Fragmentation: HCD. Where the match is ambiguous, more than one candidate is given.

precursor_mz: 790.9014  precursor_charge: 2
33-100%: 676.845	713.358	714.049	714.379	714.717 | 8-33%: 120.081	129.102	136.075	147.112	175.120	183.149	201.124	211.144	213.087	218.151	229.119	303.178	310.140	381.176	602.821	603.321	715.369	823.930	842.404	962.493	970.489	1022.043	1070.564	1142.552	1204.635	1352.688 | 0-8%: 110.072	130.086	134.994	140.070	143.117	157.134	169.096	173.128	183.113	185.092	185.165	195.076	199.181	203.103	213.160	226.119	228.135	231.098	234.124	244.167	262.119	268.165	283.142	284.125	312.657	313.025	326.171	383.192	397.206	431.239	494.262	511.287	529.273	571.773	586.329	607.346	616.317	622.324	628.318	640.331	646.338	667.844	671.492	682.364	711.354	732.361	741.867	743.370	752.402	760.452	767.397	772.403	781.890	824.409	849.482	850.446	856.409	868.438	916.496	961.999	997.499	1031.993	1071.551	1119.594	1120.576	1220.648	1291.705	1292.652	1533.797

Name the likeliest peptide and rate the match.
VEPLGDKEPSPEQR, 0.99

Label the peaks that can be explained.
175.120,y1
201.124,a2
229.119,b2
268.165,int PLG
303.178,y2
326.171,b3
383.192,int PLGD
397.206,int EPLG
511.287,int PLGDK
529.273,y4
571.773,y10^2
628.318,y11^2
640.331,int PLGDKE
667.844,y12-18^2
676.845,y12^2
713.358,y6
732.361,y13-18^2
781.890,precursor-18^2
842.404,y7
868.438,b8
970.489,y8
1142.552,y10
1352.688,y12

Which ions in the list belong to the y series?
y1, y2, y4, y6, y7, y8, y10, y11 and y12.